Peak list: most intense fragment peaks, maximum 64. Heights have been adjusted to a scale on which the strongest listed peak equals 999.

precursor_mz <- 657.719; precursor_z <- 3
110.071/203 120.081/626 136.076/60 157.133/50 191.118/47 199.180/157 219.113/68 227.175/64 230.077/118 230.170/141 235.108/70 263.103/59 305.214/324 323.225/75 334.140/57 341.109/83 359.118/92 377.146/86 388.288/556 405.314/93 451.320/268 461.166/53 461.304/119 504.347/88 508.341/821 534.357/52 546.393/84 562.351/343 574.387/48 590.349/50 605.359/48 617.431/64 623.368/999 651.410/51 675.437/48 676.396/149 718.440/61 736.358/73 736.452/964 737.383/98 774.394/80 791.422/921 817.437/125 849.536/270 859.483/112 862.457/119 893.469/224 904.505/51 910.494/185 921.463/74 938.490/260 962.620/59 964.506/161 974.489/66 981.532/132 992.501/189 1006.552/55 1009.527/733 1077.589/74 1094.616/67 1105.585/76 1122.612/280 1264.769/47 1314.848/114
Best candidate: K[TMTpro]ENDFALIIDGK[TMTpro]
Assignment confidence: 75%
Not ruled out: [TMTpro]-KENDFALIIDGK[TMTpro] (25%)
The site of the modification is ambiguous.
Source protein: Phospholipid-transporting ATPase (Atp8a1, A6JDA0); Residues: 721-732; Taxon: Rattus norvegicus; Precursor neutral mass: 1970.135 Da
Matched peaks for the first candidate: y(3) at 623.368; y(4) at 736.452; b(4) at 791.422; y(2) at 508.341; b(6) at 1009.527; imm(F) at 120.081; b(2) at 562.351; whole tag at 305.214; b(7) at 1122.612; y(5) at 849.536; y(1) at 451.320; b(5) at 938.490; b(6)-NH3 at 992.501; a(5) at 910.494; internal-LI-CO at 199.180; b(3) at 676.396; a(6) at 981.532; internal-ND at 230.077; a(1) at 405.314; internal-END at 359.118; internal-NDF at 377.146; internal-END-H2O at 341.109; b(4)-NH3 at 774.394; b(7)-NH3 at 1105.585; b(5)-NH3 at 921.463; internal-DF-CO at 235.108; internal-FA at 219.113; a(7) at 1094.616; internal-LI at 227.175; y(4)-H2O at 718.440; internal-DF at 263.103; y(6) at 962.620; internal-DFA at 334.140; a(2) at 534.357; y(3)-H2O at 605.359; internal-FA-CO at 191.118

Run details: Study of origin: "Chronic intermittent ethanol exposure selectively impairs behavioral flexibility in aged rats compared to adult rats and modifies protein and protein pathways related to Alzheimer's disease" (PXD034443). Sample origin: Rattus norvegicus. Recorded for this sample: material: hippocampus; time: young adult (8 weeks old at start); tmt mix: ethanol gavage and water gavage rats; fraction: 24. For digestion, trypsin was used. For these measurements the instrument was Q Exactive HF.